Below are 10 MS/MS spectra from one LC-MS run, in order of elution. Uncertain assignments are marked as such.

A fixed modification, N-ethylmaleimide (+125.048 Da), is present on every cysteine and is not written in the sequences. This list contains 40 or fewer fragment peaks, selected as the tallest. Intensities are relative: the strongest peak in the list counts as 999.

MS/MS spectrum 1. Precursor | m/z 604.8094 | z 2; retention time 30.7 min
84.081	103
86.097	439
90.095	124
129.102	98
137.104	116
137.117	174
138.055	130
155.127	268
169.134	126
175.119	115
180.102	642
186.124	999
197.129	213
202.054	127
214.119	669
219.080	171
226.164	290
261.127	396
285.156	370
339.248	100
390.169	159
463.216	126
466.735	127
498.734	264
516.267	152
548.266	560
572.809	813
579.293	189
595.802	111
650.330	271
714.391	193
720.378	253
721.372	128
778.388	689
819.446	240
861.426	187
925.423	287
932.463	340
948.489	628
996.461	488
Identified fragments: [(572.809, "p-CH4SO++"), (948.489, "y8"), (548.266, "y9++"), (86.097, "imm L/I"), (261.127, "b2"), (226.164, "y2"), (155.127, "y1"), (720.378, "y6"), (819.446, "y7"), (197.129, "b2-CH4SO"), (137.117, "y1-H2O"), (390.169, "b3"), (516.267, "y9-CH4SO++"), (595.802, "p-H2O++"), (339.248, "y3")]
Peptide call: LM(ox)EVDHEIAK(+8)
Assignment confidence: 99%

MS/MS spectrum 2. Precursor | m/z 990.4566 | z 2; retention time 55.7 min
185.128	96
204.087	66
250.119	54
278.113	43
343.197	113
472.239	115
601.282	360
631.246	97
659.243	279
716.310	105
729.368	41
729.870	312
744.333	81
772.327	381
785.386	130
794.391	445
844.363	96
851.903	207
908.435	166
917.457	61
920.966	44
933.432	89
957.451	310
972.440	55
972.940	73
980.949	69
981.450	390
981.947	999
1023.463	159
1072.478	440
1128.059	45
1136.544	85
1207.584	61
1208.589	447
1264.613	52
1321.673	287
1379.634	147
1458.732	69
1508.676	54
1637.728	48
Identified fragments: [(981.947, "p-NH3++"), (1208.589, "y10"), (794.391, "y13++"), (1072.478, "y9"), (981.450, "p-H2O++"), (772.327, "b6"), (601.282, "y5"), (729.870, "y12++"), (957.451, "y8"), (1321.673, "y11"), (659.243, "b5"), (851.903, "y14++"), (908.435, "b7"), (1023.463, "b8"), (1379.634, "b11"), (785.386, "y13-H2O++"), (472.239, "y4"), (343.197, "y3"), (716.310, "y6"), (631.246, "a5"), (185.128, "y1"), (844.363, "y7"), (933.432, "y15++"), (1136.544, "b9"), (744.333, "a6"), (1458.732, "y12"), (1508.676, "b12"), (250.119, "a2"), (1264.613, "b10"), (1637.728, "b13"), (278.113, "b2")]
Peptide call: NYDEHLK(+8)DLQDEESAR(+10)
Assignment confidence: 99%

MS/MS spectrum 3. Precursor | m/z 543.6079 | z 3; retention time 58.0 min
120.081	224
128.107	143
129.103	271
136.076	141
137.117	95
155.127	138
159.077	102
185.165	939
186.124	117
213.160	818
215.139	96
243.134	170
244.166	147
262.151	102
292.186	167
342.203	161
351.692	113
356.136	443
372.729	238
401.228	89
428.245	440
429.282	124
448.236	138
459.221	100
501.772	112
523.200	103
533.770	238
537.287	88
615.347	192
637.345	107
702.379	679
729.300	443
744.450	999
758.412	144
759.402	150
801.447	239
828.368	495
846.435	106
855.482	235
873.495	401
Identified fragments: [(702.379, "y7"), (828.368, "b6"), (729.300, "b5"), (356.136, "b2"), (129.103, "y1-H2O"), (801.447, "y8"), (120.081, "imm F"), (615.347, "y6"), (244.166, "y2"), (429.282, "y4"), (351.692, "y7++"), (637.345, "y12++"), (401.228, "y8++")]
Peptide call: HW(diox)PFEVVSADGKPK
Assignment confidence: 90%

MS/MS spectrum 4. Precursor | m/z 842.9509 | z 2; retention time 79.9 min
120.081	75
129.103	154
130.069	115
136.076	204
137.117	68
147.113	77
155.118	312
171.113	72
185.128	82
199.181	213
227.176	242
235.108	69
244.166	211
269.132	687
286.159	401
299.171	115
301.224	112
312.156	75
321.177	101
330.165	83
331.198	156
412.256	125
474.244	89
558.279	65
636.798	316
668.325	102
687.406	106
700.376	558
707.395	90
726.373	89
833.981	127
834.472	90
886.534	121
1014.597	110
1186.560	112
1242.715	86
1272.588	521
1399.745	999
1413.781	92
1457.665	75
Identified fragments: [(1399.745, "y13"), (269.132, "b2-NH3"), (700.376, "y13++"), (286.159, "b2"), (244.166, "y2"), (331.198, "y3"), (129.103, "y1-H2O"), (886.534, "y8"), (130.069, "a1"), (147.113, "y1")]
Peptide call: (+26)-MKPTNNSTLEVISPK
Assignment confidence: 30%

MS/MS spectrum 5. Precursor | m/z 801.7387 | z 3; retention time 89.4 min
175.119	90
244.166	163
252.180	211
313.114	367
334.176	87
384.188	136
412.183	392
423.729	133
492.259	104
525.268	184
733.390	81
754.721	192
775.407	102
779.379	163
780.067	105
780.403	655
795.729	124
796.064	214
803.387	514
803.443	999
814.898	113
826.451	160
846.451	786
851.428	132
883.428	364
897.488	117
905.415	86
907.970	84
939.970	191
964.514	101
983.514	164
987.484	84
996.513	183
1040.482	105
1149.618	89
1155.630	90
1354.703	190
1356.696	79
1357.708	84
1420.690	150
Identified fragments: [(846.451, "y8"), (780.403, "p-CH4SO+++"), (412.183, "b4"), (313.114, "b3"), (883.428, "y15++"), (796.064, "p-NH3+++"), (754.721, "y20+++"), (939.970, "y16++"), (525.268, "b5"), (996.513, "y17++"), (983.514, "y9"), (779.379, "b13++"), (1420.690, "b12"), (384.188, "a4"), (423.729, "y8++"), (851.428, "y15-CH4SO++"), (795.729, "p-H2O+++"), (814.898, "y14++"), (492.259, "y9++"), (775.407, "b7"), (964.514, "y17-CH4SO++"), (175.119, "y1"), (987.484, "b9-CH4SO"), (907.970, "y16-CH4SO++"), (1357.708, "b12-CH4SO isotope"), (1356.696, "b12-CH4SO")]
Peptide call: (+26)-DGNVLLHEM(ox)QIQHPTASMIAR
Assignment confidence: 35%

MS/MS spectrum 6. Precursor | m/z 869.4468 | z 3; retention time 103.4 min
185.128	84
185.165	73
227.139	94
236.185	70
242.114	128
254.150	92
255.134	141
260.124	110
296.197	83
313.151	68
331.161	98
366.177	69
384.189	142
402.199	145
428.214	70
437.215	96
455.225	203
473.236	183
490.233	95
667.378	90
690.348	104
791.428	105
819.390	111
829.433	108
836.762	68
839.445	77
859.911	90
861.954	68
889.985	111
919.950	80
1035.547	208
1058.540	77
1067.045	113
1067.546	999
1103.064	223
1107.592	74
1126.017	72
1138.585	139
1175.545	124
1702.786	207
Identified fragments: [(1067.546, "y19++"), (1103.064, "y20++"), (1035.547, "y19-CH4SO++"), (1702.786, "y15"), (455.225, "b6-H2O"), (473.236, "b6"), (402.199, "b5"), (384.189, "b5-H2O"), (1138.585, "y21++"), (242.114, "b3-H2O"), (819.390, "y7"), (260.124, "b3"), (690.348, "y6"), (331.161, "b4"), (490.233, "y4"), (185.128, "y1"), (296.197, "internal PVV"), (919.950, "y16++"), (1058.540, "y19-H2O++"), (236.185, "internal VK(+8)"), (313.151, "b4-H2O")]
Peptide call: TSAAAAPVVK(+8)PQTAEDELETVASM(ox)R(+10)
Assignment confidence: 90%

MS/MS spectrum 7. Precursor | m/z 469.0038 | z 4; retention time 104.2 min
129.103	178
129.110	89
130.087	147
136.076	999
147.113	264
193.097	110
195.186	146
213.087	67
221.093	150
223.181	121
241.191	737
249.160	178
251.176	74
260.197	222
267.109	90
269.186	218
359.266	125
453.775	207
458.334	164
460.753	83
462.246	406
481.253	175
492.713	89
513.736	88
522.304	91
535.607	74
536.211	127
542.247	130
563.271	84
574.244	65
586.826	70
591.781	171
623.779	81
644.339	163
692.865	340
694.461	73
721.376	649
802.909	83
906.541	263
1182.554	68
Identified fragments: [(136.076, "imm Y"), (241.191, "a2"), (721.376, "y13++"), (462.246, "y12+++"), (692.865, "y12++"), (147.113, "y1"), (906.541, "y8"), (260.197, "y2"), (269.186, "b2"), (453.775, "y8++"), (129.103, "y1-H2O"), (481.253, "y13+++"), (458.334, "y4"), (644.339, "y11++"), (221.093, "internal YG"), (130.087, "y1-NH3"), (359.266, "y3"), (193.097, "internal YG-CO"), (522.304, "y9++"), (267.109, "internal EH"), (802.909, "y14++"), (535.607, "y14+++"), (251.176, "b2-H2O"), (694.461, "y6"), (586.826, "y10++"), (213.087, "internal PD")]
Peptide call: (ac)-LLYGPDEHPDHVVVIK
Assignment confidence: 70%

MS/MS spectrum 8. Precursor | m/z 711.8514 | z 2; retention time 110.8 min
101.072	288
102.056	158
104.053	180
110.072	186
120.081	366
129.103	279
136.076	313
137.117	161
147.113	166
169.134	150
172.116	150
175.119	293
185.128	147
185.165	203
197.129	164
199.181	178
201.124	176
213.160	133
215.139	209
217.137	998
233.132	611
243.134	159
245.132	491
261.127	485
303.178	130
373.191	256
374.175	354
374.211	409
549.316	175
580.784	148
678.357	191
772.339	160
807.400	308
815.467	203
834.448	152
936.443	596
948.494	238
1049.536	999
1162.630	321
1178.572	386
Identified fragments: [(1049.536, "y8"), (217.137, "a2"), (936.443, "y7"), (245.132, "b2"), (1178.572, "y9"), (120.081, "imm F"), (374.175, "b3"), (807.400, "y6"), (175.119, "y1"), (101.072, "imm Q"), (215.139, "internal LQ(deam)-CO"), (678.357, "y5"), (104.053, "imm M"), (549.316, "y4"), (243.134, "internal LQ(deam)"), (102.056, "imm E"), (580.784, "y9-H2O++"), (303.178, "y2")]
Peptide call: MLQ(deam)IEEEFVQR
Assignment confidence: 99%

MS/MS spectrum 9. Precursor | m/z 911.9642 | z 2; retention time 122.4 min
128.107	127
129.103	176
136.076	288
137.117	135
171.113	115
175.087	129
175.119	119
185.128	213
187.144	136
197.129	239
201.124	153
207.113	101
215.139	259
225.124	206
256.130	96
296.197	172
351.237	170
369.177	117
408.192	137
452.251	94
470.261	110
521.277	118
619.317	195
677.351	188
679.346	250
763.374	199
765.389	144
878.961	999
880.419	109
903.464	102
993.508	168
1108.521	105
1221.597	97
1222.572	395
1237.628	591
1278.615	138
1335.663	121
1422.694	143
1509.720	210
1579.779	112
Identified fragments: [(1222.572, "y10"), (215.139, "b2"), (197.129, "b2-H2O"), (1509.720, "y13"), (296.197, "b3-H2O"), (993.508, "y8"), (765.389, "y6"), (1422.694, "y12"), (187.144, "a2"), (1335.663, "y11"), (175.119, "y1"), (470.261, "b5-H2O"), (880.419, "y7"), (1108.521, "y9")]
Peptide call: ITVSSINDIN(deam)SFNLER
Assignment confidence: 90%
Runners-up: ITVSSINDINSFN(deam)LER, probability 10%
Same sequence; the site is what is uncertain.

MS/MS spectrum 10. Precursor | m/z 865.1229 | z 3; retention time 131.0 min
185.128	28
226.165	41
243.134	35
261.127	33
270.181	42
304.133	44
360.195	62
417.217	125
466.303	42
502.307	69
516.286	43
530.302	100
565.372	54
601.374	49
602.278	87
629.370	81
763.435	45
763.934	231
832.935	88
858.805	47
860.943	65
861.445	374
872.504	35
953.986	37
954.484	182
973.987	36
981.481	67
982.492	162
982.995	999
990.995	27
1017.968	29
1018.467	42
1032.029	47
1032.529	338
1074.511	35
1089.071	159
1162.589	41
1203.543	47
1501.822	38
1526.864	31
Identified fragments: [(982.995, "y19++"), (861.445, "y17++"), (1032.529, "y20++"), (954.484, "y18++"), (1089.071, "y21++"), (417.217, "b4"), (530.302, "b5"), (832.935, "y16++"), (629.370, "b6"), (502.307, "a5"), (360.195, "internal VM(ox)L"), (565.372, "b6-CH4SO"), (601.374, "a6"), (304.133, "internal GVM(ox)"), (466.303, "b5-CH4SO"), (270.181, "b3"), (1162.589, "y22++"), (973.987, "y19-H2O++"), (243.134, "internal LE"), (261.127, "internal M(ox)L"), (185.128, "y1")]
Peptide call: LGVM(ox)LVGWGGNNGSTLTAALEANR(+10)R(+10)
Assignment confidence: 90%

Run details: Source species: Drosophila melanogaster. Recorded for this sample: strain: S2R+; material: cells; silac mix: Hakai knockdown (heavy) vs lacZ control knockdown (light), forward. Digestion was done with trypsin. For these measurements the instrument was Q Exactive Plus and fragmentation was done by HCD.